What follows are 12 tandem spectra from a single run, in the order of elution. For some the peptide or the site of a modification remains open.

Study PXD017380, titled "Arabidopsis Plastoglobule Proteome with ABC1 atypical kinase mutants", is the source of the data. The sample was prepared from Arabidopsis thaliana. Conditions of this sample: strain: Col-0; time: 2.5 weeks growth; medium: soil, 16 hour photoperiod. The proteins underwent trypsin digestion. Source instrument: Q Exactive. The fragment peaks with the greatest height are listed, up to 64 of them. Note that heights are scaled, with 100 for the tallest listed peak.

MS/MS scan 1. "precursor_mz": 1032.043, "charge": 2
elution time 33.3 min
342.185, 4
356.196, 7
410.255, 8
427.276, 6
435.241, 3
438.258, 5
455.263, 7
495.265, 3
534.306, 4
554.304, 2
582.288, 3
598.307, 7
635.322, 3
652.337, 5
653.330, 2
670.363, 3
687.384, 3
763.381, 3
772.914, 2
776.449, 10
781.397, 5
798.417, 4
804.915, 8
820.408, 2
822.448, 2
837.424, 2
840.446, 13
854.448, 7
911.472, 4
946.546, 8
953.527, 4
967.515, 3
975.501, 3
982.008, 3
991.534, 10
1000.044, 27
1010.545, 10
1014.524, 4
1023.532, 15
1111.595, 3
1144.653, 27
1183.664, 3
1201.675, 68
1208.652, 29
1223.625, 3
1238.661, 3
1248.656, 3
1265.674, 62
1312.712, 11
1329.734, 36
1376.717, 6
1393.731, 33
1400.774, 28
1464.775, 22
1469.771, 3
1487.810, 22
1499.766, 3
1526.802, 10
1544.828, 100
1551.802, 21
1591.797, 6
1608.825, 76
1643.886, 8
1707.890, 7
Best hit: LGANVGSAQGPTGLGK(+57.02)YLM(+15.99)R
Confidence: 0.75
Explained peaks:
mz,ion
1544.828,y15-CH4SO
1608.825,y15
1201.675,y11-CH4SO
1265.674,y11
1329.734,y12-CH4SO
1393.731,y12
1208.652,y10
1400.774,y13-CH4SO
1000.044,p-CH4SO++
1144.653,y10-CH4SO
1487.810,y14-CH4SO
1464.775,y13
1551.802,y14
1023.532,p-NH3++
840.446,y6
776.449,y6-CH4SO
1010.545,y8
804.915,y15++
1643.886,y16-CH4SO
946.546,y8-CH4SO
854.448,y16++
455.263,b5
598.307,y4
356.196,b4
1707.890,y16
1376.717,y12-NH3
1591.797,y15-NH3
953.527,y7
798.417,b9
534.306,y4-CH4SO
911.472,y17++
582.288,b7-NH3
1111.595,y9
435.241,y3
975.501,y19++
1248.656,y11-NH3
653.330,b8-NH3
772.914,y15-CH4SO++
837.424,b10-H2O
822.448,y16-CH4SO++

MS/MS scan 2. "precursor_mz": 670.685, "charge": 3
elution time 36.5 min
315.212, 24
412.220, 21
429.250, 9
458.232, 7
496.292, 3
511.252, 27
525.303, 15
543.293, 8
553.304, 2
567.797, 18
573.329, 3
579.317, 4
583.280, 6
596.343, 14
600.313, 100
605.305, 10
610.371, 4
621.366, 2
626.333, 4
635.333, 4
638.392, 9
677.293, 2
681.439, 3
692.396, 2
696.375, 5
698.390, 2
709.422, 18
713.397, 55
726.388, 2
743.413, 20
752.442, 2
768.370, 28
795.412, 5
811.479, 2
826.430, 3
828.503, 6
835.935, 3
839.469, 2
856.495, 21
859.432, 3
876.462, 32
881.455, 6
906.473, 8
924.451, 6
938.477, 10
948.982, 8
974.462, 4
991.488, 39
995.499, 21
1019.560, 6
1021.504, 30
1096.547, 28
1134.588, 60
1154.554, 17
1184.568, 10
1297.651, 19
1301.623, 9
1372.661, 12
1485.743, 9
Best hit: IPEK(+57.02)LAFYDYIGNNPAK
Confidence: 0.75
Explained peaks:
mz,ion
600.313,y6
1134.588,b9
713.397,y7
991.488,y9
876.462,y8
856.495,b7
412.220,y4-NH3
743.413,PEK(+57.02)LAF internal
1297.651,b10
567.797,b9++
709.422,b6
1154.554,y10
525.303,b4
596.343,PEK(+57.02)LA internal
1372.661,y12
429.250,y4
638.392,b5
1301.623,y11
1485.743,y13
948.982,y16++
543.293,y5
583.280,y6-NH3
1019.560,b8
828.503,a7
696.375,y7-NH3
974.462,y9-NH3
859.432,y8-NH3
835.935,y14++
692.396,b6-NH3
839.469,b7-NH3
621.366,b5-NH3

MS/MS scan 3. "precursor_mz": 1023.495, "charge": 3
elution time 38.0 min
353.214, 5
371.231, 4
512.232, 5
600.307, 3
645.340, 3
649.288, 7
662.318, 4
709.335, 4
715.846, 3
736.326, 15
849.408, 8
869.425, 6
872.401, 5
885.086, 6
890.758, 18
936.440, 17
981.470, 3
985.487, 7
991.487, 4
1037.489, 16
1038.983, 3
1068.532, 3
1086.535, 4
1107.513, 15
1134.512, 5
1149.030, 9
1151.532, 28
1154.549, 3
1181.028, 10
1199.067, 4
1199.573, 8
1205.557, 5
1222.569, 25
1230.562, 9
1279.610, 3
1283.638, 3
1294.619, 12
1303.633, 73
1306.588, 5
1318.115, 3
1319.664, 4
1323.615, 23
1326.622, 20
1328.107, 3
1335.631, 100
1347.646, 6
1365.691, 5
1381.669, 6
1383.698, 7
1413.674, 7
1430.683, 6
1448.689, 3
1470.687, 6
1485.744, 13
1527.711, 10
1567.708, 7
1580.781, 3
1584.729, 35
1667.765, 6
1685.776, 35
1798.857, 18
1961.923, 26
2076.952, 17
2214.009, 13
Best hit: ELGVPIVM(+15.99)HDYLTGGFTANTSLSHYC(+57.02)R(+14.02)
Confidence: 0.85
Explained peaks:
mz,ion
1335.631,y23++
1303.633,y23-CH4SO++
1685.776,y15
1584.729,y14
1151.532,y9
1961.923,y17
1222.569,y10
1323.615,y11
1326.622,y23-H2O++
1798.857,y16
936.440,y7
2076.952,y18
1037.489,y8
1107.513,y19++
736.326,y5
2214.009,y19
1527.711,y13
1181.028,y20++
1149.030,y20-CH4SO++
1230.562,y21++
849.408,y6
649.288,y4
1413.674,y25++
1383.698,b12
1567.708,y14-NH3
1381.669,y25-CH4SO++
1470.687,y12
1667.765,y15-H2O
1306.588,y11-NH3
1365.691,b12-H2O
512.232,y3
1134.512,y9-NH3
709.335,PIVM(+15.99)HD internal
662.318,y11++
1038.983,y18++
1580.781,b15-H2O
981.470,y17++

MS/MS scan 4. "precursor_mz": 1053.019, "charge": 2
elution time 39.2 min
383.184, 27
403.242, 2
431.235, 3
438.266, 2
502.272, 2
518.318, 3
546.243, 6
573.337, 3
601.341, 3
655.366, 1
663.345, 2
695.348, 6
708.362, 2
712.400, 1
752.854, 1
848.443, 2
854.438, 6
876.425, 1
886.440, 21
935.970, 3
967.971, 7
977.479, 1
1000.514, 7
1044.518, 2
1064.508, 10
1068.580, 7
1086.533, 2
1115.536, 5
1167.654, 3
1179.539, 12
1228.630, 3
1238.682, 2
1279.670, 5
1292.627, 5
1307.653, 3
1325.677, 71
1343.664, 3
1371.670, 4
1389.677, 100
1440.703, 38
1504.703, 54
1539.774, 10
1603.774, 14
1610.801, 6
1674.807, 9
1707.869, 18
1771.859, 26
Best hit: GIYPAVDPLDSTS(+27.99)TM(+15.99)LQPR
Confidence: 0.45
Not ruled out: GIYPAVDPLDSTST(+27.99)M(+15.99)LQPR 0.25; GIYPAVDPLDST(+27.99)STM(+15.99)LQPR 0.20
Explained peaks, assuming the first:
mz,ion
1389.677,y12
1325.677,y12-CH4SO
1504.703,y13
1440.703,y13-CH4SO
1771.859,y16
886.440,y16++
1707.869,y16-CH4SO
1603.774,y14
1179.539,y10
1539.774,y14-CH4SO
1064.508,y9
1674.807,y15
967.971,y17++
1000.514,y9-CH4SO
695.348,y12++
854.438,y16-CH4SO++
1115.536,y10-CH4SO
1292.627,y11
1371.670,y12-H2O
431.235,b4
935.970,y17-CH4SO++
1228.630,y11-CH4SO
601.341,b6
1044.518,p-NH3++
502.272,b5
663.345,y12-CH4SO++
752.854,y13++
876.425,y7
977.479,y8

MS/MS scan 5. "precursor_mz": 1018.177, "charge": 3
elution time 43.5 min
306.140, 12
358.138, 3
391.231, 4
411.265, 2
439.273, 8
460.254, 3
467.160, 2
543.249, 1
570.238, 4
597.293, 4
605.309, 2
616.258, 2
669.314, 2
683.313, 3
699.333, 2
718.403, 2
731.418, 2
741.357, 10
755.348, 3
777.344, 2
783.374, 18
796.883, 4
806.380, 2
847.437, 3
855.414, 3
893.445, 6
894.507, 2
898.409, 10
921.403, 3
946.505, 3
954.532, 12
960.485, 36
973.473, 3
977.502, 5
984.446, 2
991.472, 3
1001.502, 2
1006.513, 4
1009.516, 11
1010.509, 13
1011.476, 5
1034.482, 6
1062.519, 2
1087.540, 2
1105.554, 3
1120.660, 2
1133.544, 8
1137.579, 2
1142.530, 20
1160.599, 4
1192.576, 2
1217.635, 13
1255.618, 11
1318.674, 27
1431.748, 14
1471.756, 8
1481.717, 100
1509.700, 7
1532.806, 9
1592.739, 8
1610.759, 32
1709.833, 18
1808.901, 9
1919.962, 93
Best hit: YAAIS(+27.99)QDSGLVPIVEPEIMLDGEHGIDR
Confidence: 0.70
Not ruled out: (+27.99)-YAAISQDSGLVPIVEPEIMLDGEHGIDR 0.10
Explained peaks, assuming the first:
mz,ion
1481.717,y13
1919.962,y17
960.485,y17++
1610.759,y14
1142.530,y10
783.374,y7
1709.833,y15
306.140,b3
1255.618,y11
898.409,y8
741.357,y13++
1133.544,b11
1592.739,y14-H2O
1034.482,b10
1011.476,y9
796.883,y14-H2O++
460.254,y4
855.414,y15++
1105.554,a11
921.403,b9
1001.502,y18-NH3++
777.344,b7

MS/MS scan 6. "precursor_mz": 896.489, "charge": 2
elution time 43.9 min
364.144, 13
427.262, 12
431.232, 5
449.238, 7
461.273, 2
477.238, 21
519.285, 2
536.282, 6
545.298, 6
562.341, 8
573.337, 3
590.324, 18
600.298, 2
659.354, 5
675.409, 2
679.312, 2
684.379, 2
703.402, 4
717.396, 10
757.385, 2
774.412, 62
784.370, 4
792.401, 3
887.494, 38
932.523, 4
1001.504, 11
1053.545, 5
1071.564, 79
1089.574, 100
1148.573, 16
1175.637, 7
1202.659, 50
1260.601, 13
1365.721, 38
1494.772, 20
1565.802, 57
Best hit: IIAEYIW(+15.99)IGGSGIDLR
Confidence: 0.75
Explained peaks:
mz,ion
1089.574,y10
1071.564,y10-H2O
774.412,y8
1565.802,y14
1202.659,y11
1365.721,y12
887.494,y9
477.238,IAEY internal
1494.772,y13
590.324,b5
427.262,b4
717.396,y7
536.282,y10-H2O++
545.298,y10++
703.402,b6
573.337,y5
757.385,y8-NH3
675.409,a6

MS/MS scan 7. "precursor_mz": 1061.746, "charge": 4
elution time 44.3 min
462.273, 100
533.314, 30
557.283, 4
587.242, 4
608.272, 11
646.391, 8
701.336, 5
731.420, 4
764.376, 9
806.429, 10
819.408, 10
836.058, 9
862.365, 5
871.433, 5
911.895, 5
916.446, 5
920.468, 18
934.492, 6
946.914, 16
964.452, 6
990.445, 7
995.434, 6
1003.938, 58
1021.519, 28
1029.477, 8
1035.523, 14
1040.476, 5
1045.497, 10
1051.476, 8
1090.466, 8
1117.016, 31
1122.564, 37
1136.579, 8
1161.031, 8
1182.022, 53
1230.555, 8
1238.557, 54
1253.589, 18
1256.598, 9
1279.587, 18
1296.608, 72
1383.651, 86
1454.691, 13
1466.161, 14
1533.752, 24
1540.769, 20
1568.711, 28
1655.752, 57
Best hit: GADIPTYVM(+15.99)GVNEQDYGHDVANIISNASC(+71.04)TTNC(+57.02)LAPFAK
Confidence: 0.35
Explained peaks:
mz,ion
462.273,y4
1383.651,y12
1296.608,y11
1655.752,y15
1238.557,b23++
1182.022,b22++
1122.564,y10
533.314,y5
1568.711,y14
1021.519,y9
1279.587,y11-NH3
920.468,y8
1466.161,b28-NH3++
1454.691,y13
806.429,y7
1230.555,y33+++
646.391,y6
964.452,b9

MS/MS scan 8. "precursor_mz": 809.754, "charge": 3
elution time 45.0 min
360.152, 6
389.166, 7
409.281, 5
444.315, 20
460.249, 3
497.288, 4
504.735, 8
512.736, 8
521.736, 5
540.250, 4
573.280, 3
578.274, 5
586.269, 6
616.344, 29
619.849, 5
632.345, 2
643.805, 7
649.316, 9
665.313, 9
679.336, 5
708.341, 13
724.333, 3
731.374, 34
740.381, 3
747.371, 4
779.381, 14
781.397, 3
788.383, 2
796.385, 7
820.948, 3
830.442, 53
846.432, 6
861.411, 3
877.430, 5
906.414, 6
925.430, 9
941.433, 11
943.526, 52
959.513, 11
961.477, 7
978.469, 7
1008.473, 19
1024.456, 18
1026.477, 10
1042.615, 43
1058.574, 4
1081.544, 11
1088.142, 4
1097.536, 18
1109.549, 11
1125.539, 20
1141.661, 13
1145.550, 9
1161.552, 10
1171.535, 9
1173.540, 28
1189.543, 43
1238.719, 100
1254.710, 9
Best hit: RM(+31.99)PTFFETFPVVLVDGDGIVR
Confidence: 0.35
Explained peaks:
mz,ion
1238.719,y12
830.442,y8
943.526,y9
1189.543,b9
731.374,y7
616.344,y6
1024.456,b8-H2O
1141.661,y11
941.433,b7
1161.552,a9
665.313,b5
1171.535,b9-H2O
512.736,b8-H2O++
643.805,b10++
586.269,b9-H2O++
409.281,PVVL internal
521.736,b8++

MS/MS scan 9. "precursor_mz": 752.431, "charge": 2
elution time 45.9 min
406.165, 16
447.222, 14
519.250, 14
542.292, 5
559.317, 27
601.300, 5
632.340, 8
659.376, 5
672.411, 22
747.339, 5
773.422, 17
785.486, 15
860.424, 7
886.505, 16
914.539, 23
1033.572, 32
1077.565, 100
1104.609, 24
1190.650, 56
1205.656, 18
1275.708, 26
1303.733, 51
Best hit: TVLIM(+31.99)ELINNIAK
Confidence: 0.90
Explained peaks:
mz,ion
1077.565,y9
1190.650,y10
1303.733,y11
559.317,y5
914.539,y8
672.411,y6
406.165,IM(+31.99)E internal
785.486,y7
519.250,LIM(+31.99)E internal
542.292,y5-NH3

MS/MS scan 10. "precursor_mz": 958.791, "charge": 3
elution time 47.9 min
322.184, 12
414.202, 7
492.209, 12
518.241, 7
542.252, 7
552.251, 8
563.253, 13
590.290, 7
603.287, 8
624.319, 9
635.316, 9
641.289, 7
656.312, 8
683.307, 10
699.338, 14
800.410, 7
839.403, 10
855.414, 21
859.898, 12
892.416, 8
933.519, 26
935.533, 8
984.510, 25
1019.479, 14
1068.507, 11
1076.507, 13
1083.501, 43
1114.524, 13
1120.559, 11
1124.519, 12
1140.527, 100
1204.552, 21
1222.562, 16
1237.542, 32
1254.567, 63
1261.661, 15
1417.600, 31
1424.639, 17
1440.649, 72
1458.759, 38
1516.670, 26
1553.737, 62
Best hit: TFNEALDTTQTVIWNGPM(+15.99)GVFEMEK
Confidence: 0.30
Not ruled out: TFNEALDTTQTVIWNGPMGVFEM(+15.99)EK 0.05
Explained peaks, assuming the first:
mz,ion
1140.527,y10
1440.649,y12
1254.567,y11
1553.737,y13
1083.501,y9
1237.542,y11-NH3
1204.552,b11-H2O
1222.562,b11
563.253,b5
492.209,b4
683.307,y5
839.403,y7
892.416,b8
542.252,y9++
518.241,y4-H2O

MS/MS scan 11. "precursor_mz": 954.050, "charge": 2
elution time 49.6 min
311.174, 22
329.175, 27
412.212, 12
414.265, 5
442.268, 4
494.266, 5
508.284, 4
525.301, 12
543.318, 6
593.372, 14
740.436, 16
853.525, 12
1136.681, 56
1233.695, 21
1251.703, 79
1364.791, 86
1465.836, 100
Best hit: ITNLTLS(+27.99)PSVIFGYLLK
Confidence: 0.90
Explained peaks:
mz,ion
1465.836,y13
1364.791,y12
1251.703,y11
1136.681,y10
311.174,b3-H2O
1233.695,y11-H2O
740.436,y6
593.372,y5
853.525,y7
525.301,b5-H2O
543.318,b5
442.268,b4

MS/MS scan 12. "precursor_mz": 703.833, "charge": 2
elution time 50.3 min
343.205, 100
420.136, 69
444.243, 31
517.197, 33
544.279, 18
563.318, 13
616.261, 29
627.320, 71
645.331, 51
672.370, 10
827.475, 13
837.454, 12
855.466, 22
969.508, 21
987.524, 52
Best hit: (+27.99)-DFEPVLSM(+15.99)TPLN
Confidence: 0.40
Explained peaks:
mz,ion
420.136,b3
987.524,y9
645.331,PVLSM(+15.99)T internal
517.197,b4
444.243,y4
616.261,b5
969.508,y9-H2O
544.279,PVLSM(+15.99) internal